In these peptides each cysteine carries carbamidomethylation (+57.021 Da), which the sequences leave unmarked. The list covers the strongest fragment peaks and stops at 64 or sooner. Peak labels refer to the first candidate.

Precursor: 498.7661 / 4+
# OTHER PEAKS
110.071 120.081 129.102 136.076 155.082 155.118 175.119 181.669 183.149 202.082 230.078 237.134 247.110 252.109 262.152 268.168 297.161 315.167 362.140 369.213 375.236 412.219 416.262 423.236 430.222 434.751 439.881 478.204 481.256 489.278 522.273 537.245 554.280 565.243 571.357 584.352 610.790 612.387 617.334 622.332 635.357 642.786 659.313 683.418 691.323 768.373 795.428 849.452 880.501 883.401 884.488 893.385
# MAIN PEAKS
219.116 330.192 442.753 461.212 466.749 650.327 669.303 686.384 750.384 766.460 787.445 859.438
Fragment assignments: y1+ +R 175.119, y4+ +LAG 416.262, y6+ +PV 612.387, y8+ +PG 766.460, y9+ +N 880.501, y12++ +PEH 622.332, b2+ +VH 237.134, b5+ +GDQ 537.245, b6+ +I 650.327, immonium H 110.071
Sequences that fit: {"VHGDQIVPEHNPGPVLAGR": "firm, 99%"}
Mods: none; Chemical formula: C87H138N28O26; Cleavages seen: 9 of 18; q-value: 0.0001; Protein match: TIGR03089 family protein (Rv3268, P96873); Species: Mycobacterium tuberculosis; Precursor neutral mass: 1991.035 Da
Looks chimeric with: M[Oxidation]VDLM[Oxidation]ISR, charge 2, m/z 498.75; its peaks: b2+ 247.110, y2+ 262.152, b3+ 362.140, y3+ 375.236, y4+ 522.273, y5+ 635.357, y6+ 750.384, y7+ 849.452

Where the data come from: This sample is of Mycobacterium tuberculosis H37Rv origin. Enzyme used for proteolysis: trypsin. Tandem mass spectra were obtained on Orbitrap Eclipse.